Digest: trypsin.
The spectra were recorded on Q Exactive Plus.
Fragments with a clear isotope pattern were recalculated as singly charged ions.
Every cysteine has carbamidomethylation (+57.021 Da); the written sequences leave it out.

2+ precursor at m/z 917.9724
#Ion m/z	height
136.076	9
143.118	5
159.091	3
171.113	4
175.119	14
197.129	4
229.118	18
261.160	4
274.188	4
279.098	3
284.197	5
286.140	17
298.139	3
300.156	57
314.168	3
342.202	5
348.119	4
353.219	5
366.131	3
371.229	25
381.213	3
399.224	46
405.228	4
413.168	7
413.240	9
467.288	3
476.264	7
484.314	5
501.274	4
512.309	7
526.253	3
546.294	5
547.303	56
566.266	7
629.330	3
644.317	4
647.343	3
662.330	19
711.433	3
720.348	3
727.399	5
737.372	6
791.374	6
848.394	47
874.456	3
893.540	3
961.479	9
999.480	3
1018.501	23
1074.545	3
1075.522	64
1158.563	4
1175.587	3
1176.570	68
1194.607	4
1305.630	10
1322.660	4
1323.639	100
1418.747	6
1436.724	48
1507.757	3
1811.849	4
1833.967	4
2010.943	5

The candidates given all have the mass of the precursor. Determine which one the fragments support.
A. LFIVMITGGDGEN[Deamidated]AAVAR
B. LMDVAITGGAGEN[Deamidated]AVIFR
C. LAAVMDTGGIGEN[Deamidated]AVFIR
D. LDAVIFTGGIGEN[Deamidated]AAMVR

Selected: D, LDAVIFTGGIGEN[Deamidated]AAMVR.

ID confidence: confident, 99%
Assignments:
- 143.12: internal AV-CO
- 171.11: internal AV
- 175.12: y1
- 229.12: b2
- 261.16: internal IF
- 274.19: y2
- 284.20: internal AVI
- 286.14: internal DAV
- 300.16: b3
- 371.23: a4
- 381.21: b4-H2O
- 399.22: b4
- 405.23: y3
- 476.26: y4
- 484.31: a5
- 512.31: b5
- 547.30: y5
- 662.33: y6
- 791.37: y7
- 848.39: y8
- 961.48: y9
- 1018.50: y10
- 1075.52: y11
- 1158.56: y12-H2O
- 1176.57: y12
- 1305.63: y13-H2O
- 1323.64: y13
- 1436.72: y14